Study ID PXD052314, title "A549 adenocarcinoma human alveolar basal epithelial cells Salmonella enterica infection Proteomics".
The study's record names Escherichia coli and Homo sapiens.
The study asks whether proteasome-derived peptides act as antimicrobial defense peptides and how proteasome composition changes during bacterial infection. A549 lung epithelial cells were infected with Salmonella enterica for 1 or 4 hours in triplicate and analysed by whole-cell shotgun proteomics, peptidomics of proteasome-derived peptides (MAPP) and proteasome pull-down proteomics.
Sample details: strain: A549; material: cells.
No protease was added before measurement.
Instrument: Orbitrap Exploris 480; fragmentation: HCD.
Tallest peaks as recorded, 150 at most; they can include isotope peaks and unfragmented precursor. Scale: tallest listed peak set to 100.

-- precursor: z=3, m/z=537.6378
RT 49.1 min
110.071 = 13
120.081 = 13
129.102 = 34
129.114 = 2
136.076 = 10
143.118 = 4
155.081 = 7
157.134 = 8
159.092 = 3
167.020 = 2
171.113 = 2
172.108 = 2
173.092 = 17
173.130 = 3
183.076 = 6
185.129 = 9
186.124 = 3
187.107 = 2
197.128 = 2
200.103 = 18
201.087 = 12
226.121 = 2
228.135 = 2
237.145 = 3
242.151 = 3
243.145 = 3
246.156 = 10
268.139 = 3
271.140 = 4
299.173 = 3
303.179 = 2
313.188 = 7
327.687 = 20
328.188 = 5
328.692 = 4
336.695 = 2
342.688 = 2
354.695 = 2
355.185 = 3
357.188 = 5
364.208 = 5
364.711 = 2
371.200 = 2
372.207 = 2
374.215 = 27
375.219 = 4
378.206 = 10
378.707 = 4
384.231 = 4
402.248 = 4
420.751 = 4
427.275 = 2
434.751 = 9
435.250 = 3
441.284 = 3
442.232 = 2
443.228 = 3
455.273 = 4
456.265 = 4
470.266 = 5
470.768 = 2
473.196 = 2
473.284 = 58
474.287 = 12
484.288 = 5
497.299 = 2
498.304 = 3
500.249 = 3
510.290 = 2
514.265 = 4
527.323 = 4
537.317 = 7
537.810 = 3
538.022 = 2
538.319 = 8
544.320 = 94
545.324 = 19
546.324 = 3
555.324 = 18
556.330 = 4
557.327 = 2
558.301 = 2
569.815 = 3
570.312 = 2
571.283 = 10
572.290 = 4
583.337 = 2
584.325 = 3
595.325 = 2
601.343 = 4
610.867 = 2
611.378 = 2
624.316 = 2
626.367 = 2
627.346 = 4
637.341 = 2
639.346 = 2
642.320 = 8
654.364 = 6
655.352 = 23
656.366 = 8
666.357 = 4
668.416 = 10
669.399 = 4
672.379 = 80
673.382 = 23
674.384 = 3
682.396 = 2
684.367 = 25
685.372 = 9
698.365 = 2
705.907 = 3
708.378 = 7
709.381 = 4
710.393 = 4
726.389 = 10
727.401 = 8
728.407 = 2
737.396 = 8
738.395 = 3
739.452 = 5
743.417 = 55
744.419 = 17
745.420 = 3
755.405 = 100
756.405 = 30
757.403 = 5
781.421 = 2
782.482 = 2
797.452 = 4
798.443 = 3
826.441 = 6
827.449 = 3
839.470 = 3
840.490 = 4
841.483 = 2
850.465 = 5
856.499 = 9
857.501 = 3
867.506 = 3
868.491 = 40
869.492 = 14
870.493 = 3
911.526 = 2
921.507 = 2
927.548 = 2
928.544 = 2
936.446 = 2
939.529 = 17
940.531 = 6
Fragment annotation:
246.156,y_2 +RA
374.215,y_3 +Q
473.284,y_4 +V
237.145,y_4²⁺
544.320,y_5 +A
672.379,y_6 +Q
336.695,y_6²⁺
743.417,y_7 +A
372.207,y_7²⁺
856.499,y_8 +L
927.548,y_9 +A
705.907,y_15²⁺
201.087,b_2 +AE
443.228,b_5 +GGK
500.249,b_6 +G
571.283,b_7 +A
684.367,b_8 +L
342.688,b_8²⁺
755.405,b_9 +A
378.206,b_9²⁺
868.491,b_10 +L
434.751,b_10²⁺
939.529,b_11 +A
470.266,b_11²⁺
569.815,b_13²⁺ +QA
357.188,y_3-NH3
455.273,y_4-H2O
655.352,y_6-NH3
726.389,y_7-NH3
839.470,y_8-NH3
183.076,b_2-H2O
666.357,b_8-H2O
737.396,b_9-H2O
921.507,b_11-H2O
173.092,a_2
840.490,a_10
911.526,a_11
143.118,internal AV-CO
157.134,internal AL-CO
171.113,internal AV
172.108,internal AQ-CO
185.129,internal AL
186.124,internal GK
200.103,internal AQ
228.135,internal VQ
242.151,internal GAL
243.145,internal GGK
271.140,internal AQA
299.173,internal QAV
313.188,internal LAQ
129.114,Imm-R
375.219,y_3+i
378.707,b_9²⁺+i
435.250,b_10²⁺+i
470.768,b_11²⁺+i
474.287,y_4+i
545.324,y_5+i
546.324,y_5+2i
570.312,b_13²⁺+i
572.290,b_7+i
673.382,y_6+i
674.384,y_6+2i
685.372,b_8+i
738.395,b_9-H2O+i
744.419,y_7+i
745.420,y_7+2i
756.405,b_9+i
757.403,b_9+2i
857.501,y_8+i
869.492,b_10+i
870.493,b_10+2i
928.544,y_9+i
940.531,b_11+i
Potential peptides:
* AEGGKGALALAQAVQRA [almost certain]
Mods: none
Molecular formula: C68H119N23O22
Mass error: +1.0 ppm
Bond coverage: 12 of 16
Taxon: Homo sapiens
Precursor neutral mass: 1609.892 Da
Order not fixed by the main ion series: A1-E2, G3-K5, R16-A17